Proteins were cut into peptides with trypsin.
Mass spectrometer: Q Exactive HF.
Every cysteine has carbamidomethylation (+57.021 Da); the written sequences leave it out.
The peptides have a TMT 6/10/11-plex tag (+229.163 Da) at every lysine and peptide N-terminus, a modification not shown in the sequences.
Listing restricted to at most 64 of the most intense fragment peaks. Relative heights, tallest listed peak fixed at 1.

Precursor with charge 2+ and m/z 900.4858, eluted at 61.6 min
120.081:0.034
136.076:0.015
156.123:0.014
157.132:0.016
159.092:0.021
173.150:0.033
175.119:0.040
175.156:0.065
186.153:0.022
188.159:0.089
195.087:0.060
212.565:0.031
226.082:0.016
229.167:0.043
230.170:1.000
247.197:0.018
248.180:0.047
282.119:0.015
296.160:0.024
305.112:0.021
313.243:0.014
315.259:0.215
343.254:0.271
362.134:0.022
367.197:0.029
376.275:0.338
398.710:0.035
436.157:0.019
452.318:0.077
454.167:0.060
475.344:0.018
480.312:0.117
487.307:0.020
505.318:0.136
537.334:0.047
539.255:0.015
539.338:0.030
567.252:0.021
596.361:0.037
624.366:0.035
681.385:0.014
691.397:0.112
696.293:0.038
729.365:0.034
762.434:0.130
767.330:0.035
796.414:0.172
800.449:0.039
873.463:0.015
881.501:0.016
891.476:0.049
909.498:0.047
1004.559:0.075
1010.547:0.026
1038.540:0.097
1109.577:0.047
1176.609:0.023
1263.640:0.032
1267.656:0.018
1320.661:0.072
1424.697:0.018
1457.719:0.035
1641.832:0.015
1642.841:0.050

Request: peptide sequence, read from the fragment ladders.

For precursor m/z 900.4858 and charge 2+: neutral mass 1798.957 Da.

Starting from water plus a proton (19.018), the y series reads from the C-terminus:
y1 376.275: +357.257 = K(+229.16)
y2 505.318: +129.043 = E
y3 691.397: +186.079 = W
y4 762.434: +71.037 = A
y5 891.476: +129.042 = E
y6 1004.559: +113.083 = L/I
y8 1176.609: +172.050 = a gap (could be D + G, in either order)
y9 1263.640: +87.031 = S
y10 1320.661: +57.021 = G
y11 1457.719: +137.058 = H
Going from the last y ion to the whole peptide (MH+): 342.25 = L/I with the terminal +229.16

b fragments, read from the N-terminus, starting with one proton (1.007):
b1 343.254: +342.247 = L/I with the terminal +229.16
b2 480.312: +137.058 = H
b3 537.334: +57.022 = G
b4 624.366: +87.032 = S
b5 681.385: +57.019 = G
b6 796.414: +115.029 = D
b7 909.498: +113.084 = L/I
b8 1038.540: +129.042 = E
b9 1109.577: +71.037 = A
b11 1424.697: +315.120 = a gap (could be E + W, in either order)
Delta (MH+ - H2O - last b): 357.26 = K(+229.16)

The matching peptide is LHGSGDLEAWEK; 1798.962 Da is its calculated mass. The ladders do not distinguish L from I.

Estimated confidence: almost certain, 99%
Interpreted peaks: imm. W 159.092; HG internal 195.087; cleaved tag 230.170; HGS internal 282.119; a1 315.259; b1 343.254; y1 376.275; b6 2+ 398.710; a2 452.318; b2 480.312; y2-H2O 487.307; y2 505.318; b3 537.334; b4 624.366; b5 681.385; y3 691.397; y11 2+ 729.365; y4 762.434; b6 796.414; y5-H2O 873.463; a7 881.501; y5 891.476; b7 909.498; y6 1004.559; a8 1010.547; b8 1038.540; b9 1109.577; y8 1176.609; y9 1263.640; y10 1320.661; b11 1424.697; y11 1457.719